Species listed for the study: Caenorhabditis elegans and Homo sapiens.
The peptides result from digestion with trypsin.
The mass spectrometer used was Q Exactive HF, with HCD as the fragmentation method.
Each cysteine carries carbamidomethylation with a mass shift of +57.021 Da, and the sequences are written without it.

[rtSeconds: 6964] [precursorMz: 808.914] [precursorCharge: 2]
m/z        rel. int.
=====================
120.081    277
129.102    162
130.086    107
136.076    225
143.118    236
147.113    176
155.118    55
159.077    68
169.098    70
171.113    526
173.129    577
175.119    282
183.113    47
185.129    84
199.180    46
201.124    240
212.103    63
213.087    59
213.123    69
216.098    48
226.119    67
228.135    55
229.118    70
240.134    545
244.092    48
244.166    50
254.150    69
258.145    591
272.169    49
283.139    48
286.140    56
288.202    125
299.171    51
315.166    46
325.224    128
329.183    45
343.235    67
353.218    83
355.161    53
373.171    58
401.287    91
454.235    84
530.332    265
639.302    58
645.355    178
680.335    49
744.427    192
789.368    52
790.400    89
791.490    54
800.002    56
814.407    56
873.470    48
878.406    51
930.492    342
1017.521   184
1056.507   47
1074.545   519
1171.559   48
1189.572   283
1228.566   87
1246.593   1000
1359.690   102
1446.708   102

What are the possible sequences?
* VASIGDGSGEVDEILR	99%

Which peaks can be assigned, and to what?
1246.593 y12, 258.145 b3, 173.129 internal SI-CO, 240.134 b3-H2O, 171.113 b2, 1074.545 y10, 930.492 y8, 1189.572 y11, 175.119 y1, 530.332 y4, 201.124 internal SI, 143.118 a2, 744.427 y6, 1017.521 y9, 645.355 y5, 288.202 y2, 1446.708 y14, 401.287 y3, 353.218 b4-H2O, 229.118 internal EV, 159.077 internal AS, 373.171 internal SIGD, 286.140 internal IGD, 680.335 y13++, 1171.559 y11-H2O, 873.470 y7, 183.113 internal SI-H2O, 329.183 internal ASIG